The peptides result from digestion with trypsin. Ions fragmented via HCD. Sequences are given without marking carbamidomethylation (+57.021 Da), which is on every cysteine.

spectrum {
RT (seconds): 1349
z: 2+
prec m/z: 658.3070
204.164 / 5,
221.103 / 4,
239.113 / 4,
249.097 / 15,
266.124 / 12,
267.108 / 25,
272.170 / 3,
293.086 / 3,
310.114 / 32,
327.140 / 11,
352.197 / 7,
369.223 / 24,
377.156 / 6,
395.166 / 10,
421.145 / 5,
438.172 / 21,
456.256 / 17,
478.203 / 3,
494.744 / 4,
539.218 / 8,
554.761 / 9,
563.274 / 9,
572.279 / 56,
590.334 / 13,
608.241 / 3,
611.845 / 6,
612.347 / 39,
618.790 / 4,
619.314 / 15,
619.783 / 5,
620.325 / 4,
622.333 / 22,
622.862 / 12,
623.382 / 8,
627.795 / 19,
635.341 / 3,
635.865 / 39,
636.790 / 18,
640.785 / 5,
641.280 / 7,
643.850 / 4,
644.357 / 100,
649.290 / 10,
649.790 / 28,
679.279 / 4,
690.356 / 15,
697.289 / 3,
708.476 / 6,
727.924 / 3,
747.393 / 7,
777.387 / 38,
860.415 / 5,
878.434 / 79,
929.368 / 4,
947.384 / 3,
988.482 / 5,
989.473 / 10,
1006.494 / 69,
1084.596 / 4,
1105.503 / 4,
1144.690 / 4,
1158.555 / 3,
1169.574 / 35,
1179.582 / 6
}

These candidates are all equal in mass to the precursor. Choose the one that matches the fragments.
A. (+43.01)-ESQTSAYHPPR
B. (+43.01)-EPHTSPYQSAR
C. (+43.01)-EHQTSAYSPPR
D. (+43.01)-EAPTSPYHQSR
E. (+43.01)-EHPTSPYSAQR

C fits best. b and y ions matched to peaks: 4 for A, 1 for B, 14 for C, 1 for D and 3 for E.

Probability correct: 99%
Peak assignments: internal HQ at 266.124; y2 at 272.170; b2 at 310.114; y3-NH3 at 352.197; y3 at 369.223; b3-NH3 at 421.145; b3 at 438.172; y4 at 456.256; y9-H2O²⁺ at 494.744; b4 at 539.218; y10-H2O²⁺ at 563.274; y10²⁺ at 572.279; b5-H2O at 608.241; y5 at 619.314; prec-NH3²⁺ at 649.790; b6-H2O at 679.279; y6 at 690.356; b6 at 697.289; y7 at 777.387; y8 at 878.434; b8-H2O at 929.368; b8 at 947.384; y9-H2O at 988.482; y9-NH3 at 989.473; y9 at 1006.494